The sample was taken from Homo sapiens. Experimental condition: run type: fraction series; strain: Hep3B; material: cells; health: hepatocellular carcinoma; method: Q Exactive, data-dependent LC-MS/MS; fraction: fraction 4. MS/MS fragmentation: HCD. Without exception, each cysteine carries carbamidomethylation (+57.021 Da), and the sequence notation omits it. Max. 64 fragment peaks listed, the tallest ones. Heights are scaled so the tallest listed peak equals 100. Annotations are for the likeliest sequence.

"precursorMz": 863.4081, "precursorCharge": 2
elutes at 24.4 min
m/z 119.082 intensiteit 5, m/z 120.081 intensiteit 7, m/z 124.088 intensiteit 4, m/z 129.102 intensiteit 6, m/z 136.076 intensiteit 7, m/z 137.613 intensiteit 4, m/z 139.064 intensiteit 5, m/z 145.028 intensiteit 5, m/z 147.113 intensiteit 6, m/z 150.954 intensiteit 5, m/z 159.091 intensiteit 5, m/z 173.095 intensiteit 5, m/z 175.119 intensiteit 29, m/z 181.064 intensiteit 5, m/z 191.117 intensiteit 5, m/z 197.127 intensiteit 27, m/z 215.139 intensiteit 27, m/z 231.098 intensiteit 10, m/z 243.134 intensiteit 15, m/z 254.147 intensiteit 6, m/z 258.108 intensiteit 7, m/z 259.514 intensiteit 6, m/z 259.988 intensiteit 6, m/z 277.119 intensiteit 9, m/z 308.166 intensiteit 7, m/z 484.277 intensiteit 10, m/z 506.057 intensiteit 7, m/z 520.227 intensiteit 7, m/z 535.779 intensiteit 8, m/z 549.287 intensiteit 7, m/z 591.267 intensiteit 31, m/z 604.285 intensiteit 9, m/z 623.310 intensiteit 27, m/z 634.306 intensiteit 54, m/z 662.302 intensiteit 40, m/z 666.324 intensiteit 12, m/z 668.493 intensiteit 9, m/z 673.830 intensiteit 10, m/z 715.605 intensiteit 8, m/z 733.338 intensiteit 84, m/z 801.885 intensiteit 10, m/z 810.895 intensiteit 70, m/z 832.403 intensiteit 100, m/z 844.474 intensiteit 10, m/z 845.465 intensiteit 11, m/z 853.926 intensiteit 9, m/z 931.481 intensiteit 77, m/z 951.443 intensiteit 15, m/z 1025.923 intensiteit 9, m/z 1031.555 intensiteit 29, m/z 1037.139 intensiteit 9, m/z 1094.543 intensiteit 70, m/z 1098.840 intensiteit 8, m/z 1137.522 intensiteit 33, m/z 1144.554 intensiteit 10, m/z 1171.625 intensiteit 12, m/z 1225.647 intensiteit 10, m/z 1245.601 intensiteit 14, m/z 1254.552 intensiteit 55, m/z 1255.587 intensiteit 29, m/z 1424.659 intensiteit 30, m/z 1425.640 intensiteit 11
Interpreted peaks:
y8	832.403
y7	733.338
y9	931.481
y10	1094.543
y11	1254.552
y6	662.302
y5	591.267
y1	175.119
a2	215.139
b2	243.134
int(ET)	231.098
y4	520.227
Imm-Y	136.076
Sequences that fit:
#1 IETQCYVVAAAQCGR, 99%
Calculated mass: 1724.7974 Da | Share of listed intensity explained: 47% | Neutral mass: 1724.802 Da